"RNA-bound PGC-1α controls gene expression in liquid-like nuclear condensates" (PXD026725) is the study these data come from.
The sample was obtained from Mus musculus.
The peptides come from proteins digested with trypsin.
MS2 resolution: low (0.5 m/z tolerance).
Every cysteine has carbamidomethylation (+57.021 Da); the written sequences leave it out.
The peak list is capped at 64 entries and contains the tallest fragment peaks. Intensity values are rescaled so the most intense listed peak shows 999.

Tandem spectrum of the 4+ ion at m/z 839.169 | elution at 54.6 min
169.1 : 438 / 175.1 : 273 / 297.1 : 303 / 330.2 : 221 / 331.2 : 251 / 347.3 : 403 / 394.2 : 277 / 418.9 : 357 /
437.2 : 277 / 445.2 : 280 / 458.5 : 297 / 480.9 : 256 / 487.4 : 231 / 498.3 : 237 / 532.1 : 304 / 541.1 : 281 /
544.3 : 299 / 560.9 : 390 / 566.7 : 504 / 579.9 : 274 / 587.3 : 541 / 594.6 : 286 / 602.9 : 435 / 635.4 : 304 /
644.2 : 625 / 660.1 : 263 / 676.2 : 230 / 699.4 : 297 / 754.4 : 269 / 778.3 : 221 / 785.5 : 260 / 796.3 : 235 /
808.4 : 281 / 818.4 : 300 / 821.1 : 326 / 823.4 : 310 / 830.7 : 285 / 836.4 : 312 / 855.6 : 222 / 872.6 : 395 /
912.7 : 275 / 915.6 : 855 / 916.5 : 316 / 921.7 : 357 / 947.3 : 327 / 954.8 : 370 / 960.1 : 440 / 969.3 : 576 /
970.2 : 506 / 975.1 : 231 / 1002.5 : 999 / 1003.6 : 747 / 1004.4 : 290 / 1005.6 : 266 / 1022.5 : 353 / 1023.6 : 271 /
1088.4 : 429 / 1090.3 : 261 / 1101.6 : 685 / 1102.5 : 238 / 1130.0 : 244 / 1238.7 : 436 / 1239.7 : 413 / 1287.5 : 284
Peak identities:
y1: 175.1
y3: 347.3
y4-NH3 or b9²⁺: 445.2
y9²⁺: 458.5
b5: 544.3
b11²⁺: 566.7
b8-NH3: 785.5
y8: 818.4
y16²⁺: 821.1
y9: 915.6
y9 iso1: 916.5
y19²⁺: 969.3
y10: 1002.5
y11: 1101.6
y11 iso1: 1102.5
y12: 1238.7
y12 iso1: 1239.7
Interpretation: LPVPHNGSSNEATLPAQMSALHVSPPTSADTAR
Chance of being right: 0.90
Alternative assignments: none
Modified residues: none
Monoisotopic mass: 3352.6470 Da
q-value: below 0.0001
From protein: PDZ and LIM domain protein 4 (Pdlim4, P70271)
Residues: 142-174
Organism: Mus musculus
Order taken from the database: L1-H5, N6-E11, A12-L14, P15-Q17, M18-L21, P26-D30, T31-A32